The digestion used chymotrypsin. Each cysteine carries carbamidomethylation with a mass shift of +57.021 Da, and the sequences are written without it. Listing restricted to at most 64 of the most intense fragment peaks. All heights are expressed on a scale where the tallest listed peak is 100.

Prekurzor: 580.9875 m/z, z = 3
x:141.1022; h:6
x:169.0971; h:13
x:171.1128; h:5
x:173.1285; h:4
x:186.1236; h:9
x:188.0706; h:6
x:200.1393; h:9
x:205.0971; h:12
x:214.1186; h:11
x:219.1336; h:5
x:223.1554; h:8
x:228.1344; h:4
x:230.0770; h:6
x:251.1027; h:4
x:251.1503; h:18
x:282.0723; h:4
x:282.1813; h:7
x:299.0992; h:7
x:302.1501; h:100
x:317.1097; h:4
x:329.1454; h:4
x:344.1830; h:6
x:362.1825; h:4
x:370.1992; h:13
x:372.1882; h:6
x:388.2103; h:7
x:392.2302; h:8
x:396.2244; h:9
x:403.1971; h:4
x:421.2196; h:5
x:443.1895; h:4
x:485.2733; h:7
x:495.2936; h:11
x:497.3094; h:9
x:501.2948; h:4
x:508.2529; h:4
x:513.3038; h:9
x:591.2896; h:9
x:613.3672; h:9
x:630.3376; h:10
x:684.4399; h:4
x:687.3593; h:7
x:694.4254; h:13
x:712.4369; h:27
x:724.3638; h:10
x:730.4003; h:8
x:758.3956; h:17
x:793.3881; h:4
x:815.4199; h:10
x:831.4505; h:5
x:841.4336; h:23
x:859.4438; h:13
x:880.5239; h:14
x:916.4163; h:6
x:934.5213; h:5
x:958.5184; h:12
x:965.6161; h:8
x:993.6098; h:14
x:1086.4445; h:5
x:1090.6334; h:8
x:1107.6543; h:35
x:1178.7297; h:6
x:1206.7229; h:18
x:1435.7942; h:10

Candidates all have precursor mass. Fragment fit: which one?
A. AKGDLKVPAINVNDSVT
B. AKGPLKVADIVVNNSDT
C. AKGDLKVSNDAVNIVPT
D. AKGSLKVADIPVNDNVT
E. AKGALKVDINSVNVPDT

Candidate A: AKGDLKVPAINVNDSVT. b and y ions matched in the spectrum: 12 for A, 4 for B, 5 for C, 3 for D and 1 for E.

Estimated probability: 0.99
Peaks accounted for: 1107.6543 b11+, 712.4369 b7+, 1206.7229 b12+, 993.6098 b10+, 880.5239 b9+, 694.4254 b7-H2O+, 495.2936 internal PAINV, 1435.7942 b14+, 396.2244 internal PAIN, 200.1393 b2+, 497.3094 b10++, 613.3672 b6+, 1090.6334 b11-NH3+, 965.6161 a10+, 299.0992 internal NDS-H2O, 282.1813 internal PAI, 485.2733 b5+, 1178.7297 a12+, 372.1882 b4+, 219.1336 y2+, 317.1097 internal NDS, 443.1895 internal NVND, 684.4399 a7+, 329.1454 internal VND